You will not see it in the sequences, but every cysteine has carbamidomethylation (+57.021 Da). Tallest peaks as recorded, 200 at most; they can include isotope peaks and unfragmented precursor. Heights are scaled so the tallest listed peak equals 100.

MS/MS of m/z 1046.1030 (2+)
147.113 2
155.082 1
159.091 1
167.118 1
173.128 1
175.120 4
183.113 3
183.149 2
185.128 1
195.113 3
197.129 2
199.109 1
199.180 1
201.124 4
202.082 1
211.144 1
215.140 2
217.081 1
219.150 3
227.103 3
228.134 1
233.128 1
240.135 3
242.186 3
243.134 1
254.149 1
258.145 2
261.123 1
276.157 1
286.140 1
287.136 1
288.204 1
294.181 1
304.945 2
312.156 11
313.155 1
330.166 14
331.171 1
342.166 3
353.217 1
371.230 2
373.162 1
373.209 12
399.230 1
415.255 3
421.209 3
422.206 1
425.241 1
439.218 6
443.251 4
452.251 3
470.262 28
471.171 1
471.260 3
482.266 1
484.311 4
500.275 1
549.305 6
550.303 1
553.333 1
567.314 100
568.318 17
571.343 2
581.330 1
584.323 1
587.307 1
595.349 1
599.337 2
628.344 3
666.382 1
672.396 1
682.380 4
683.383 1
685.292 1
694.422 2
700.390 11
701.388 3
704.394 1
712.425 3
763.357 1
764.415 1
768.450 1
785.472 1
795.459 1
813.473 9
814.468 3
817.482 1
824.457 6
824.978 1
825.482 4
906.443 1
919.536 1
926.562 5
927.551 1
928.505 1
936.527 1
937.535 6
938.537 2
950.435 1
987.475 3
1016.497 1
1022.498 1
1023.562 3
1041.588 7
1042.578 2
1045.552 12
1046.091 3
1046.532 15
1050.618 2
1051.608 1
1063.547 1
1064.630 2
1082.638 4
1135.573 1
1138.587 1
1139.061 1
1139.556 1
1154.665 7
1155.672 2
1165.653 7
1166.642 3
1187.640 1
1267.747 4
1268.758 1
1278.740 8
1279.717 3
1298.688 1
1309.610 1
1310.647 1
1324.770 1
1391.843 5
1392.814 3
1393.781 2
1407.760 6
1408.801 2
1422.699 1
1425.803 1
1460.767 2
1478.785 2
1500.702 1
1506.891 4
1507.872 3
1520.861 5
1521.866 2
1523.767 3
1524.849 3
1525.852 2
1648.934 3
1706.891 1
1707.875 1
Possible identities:
1) LSEIKEILDIIGTVPPPEK, probability 0.99
Formula: C96H163N21O30 | Calculated mass: 2090.1875 Da | Precursor error: +1.9 ppm | Share of listed intensity explained: 69% | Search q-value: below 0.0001 | Protein match: ATP synthase subunit d, mitochondrial (DPMN_025155, A0A9D4LQS5) | Organism: Dreissena polymorpha
Fragment matches:
y1 147.11
y2 276.16
y3 373.21
y4 470.26
y5 567.31
y6 666.38
y8 824.46
y9 937.54
y10 1050.62
y11 1165.65
y12 1278.74
y14 1520.86
y15 1648.93
y15^2 824.98
b2 201.12
b3 330.17
b4 443.25
b5 571.34
b6 700.39
b7 813.47
b8 926.56
b9 1041.59
b10 1154.67
b11 1267.75
b12 1324.77
b13 1425.80
y2-H2O 258.15
y4-H2O 452.25
y5-H2O 549.31
y9-H2O 919.54
b2-H2O 183.11
b3-H2O 312.16
b4-H2O 425.24
b5-H2O 553.33
b6-H2O 682.38
b7-H2O 795.46
b9-H2O 1023.56
b13-NH3 1408.80
b14-H2O 1506.89
b14-NH3 1507.87
a2 173.13
a4 415.26
a6 672.40
int(PP-CO) 167.12
int(PP) 195.11
int(VP) 197.13
int(PE-CO) 199.11
int(EI-CO) 215.14
int(SE) 217.08
int(PE) 227.10
int(IK) 242.19
int(EI) 243.13
int(VPP) 294.18
int(EIK-H2O) 353.22
int(EIK) 371.23
int(PPPE) 421.21
int(IKEI) 484.31
int(EIKE) 500.28
b3-H2O+i 313.16
b3+i 331.17
y5+i 568.32
b6-H2O+i 683.38
b6+i 701.39
y9+i 938.54
b10+i 1155.67
b11+i 1268.76
y14+i 1521.87

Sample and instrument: Origin (species): Dreissena polymorpha. Protease: trypsin. Acquired on Q Exactive.